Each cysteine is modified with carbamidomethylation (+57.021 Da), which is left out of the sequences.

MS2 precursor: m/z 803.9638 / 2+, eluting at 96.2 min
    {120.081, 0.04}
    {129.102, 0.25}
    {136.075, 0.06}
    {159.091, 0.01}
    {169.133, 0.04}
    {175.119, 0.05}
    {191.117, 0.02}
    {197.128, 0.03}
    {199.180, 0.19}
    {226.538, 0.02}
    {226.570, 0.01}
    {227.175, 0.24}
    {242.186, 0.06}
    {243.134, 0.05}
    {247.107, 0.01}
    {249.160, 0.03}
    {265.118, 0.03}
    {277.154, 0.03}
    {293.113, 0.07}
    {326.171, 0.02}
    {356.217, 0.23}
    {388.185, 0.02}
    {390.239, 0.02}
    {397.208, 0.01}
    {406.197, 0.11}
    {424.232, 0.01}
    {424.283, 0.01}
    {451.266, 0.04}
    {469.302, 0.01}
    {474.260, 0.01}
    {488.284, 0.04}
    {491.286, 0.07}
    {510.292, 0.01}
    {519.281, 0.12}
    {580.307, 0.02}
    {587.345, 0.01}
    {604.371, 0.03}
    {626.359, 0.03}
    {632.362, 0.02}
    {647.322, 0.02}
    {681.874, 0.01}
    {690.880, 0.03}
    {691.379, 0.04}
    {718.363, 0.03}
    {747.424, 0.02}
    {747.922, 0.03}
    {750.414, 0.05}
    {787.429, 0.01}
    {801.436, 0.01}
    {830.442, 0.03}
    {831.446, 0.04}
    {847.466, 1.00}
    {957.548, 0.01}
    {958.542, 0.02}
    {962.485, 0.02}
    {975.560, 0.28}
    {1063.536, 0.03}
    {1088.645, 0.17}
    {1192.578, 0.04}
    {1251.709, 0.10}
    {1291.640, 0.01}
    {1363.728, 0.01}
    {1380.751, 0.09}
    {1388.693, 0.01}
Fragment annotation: immonium Y = 136.075; y1 = 175.119; a2 = 199.180; b2 = 227.175; int LK = 242.186; int LE = 243.134; int YL-CO = 249.160; int EY-CO = 265.118; int YL = 277.154; int EY = 293.113; b3 = 356.217; int LEY-H2O = 388.185; int PGIE = 397.208; int LEY = 406.197; y7++ = 424.232; y3 = 451.266; y8++ = 488.284; a4 = 491.286; int PGIEL = 510.292; b4 = 519.281; y4 = 580.307; a5 = 604.371; y10++ = 626.359; b5 = 632.362; y11-H2O++ = 681.874; y11++ = 690.880; y11++ isotope = 691.379; y12++ = 747.424; y12++ isotope = 747.922; y6 = 750.414; y7-NH3 = 830.442; y7 = 847.466; y8-H2O = 957.548; y8-NH3 = 958.542; y8 = 975.560; y9 = 1088.645; y10 = 1251.709; y11-NH3 = 1363.728; y11 = 1380.751
Hits:
1) LLEYLKPGIELYR: 0.99
Molecular formula: C77H123N17O20
Precursor error: +0.0 ppm
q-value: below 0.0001
Species: Fervidobacterium pennivorans
Specificity: one end was not made by the enzyme
Residues the ladder does not order: G8-I9, L11-Y12

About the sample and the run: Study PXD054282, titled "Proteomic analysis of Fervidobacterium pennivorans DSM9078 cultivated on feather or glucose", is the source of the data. Species: Fervidobacterium pennivorans DSM 9078. Sample details: strain: DSM 9078; genome: CP003260. Enzymatic digestion was performed using trypsin. The measurements were made on Orbitrap Exploris 480.